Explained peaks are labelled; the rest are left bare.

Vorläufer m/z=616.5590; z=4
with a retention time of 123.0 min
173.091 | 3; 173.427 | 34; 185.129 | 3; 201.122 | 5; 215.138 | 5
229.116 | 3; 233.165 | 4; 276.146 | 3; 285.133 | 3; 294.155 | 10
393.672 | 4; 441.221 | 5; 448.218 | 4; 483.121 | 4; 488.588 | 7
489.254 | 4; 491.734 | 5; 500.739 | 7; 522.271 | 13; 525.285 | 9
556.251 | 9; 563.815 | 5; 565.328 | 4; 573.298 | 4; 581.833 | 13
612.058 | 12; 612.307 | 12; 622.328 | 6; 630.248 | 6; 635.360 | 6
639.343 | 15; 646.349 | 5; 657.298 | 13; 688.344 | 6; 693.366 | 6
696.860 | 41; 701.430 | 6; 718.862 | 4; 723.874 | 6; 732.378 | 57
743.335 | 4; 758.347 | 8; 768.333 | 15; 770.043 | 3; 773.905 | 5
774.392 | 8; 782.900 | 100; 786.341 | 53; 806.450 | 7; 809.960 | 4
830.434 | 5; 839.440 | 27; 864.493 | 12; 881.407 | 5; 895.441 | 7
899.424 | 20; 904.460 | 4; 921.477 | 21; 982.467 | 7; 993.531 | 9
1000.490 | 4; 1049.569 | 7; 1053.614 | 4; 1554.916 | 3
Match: no confident match
Neutral mass: 2462.207 Da

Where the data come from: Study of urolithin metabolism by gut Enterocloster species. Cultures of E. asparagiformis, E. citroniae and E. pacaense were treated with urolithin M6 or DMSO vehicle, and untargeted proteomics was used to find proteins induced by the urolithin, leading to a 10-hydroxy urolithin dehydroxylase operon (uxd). The sample: material: cell lysate; treatment: vehicle (DMSO); time: 4 h. The digest was prepared with trypsin. Which instrument? Orbitrap Fusion.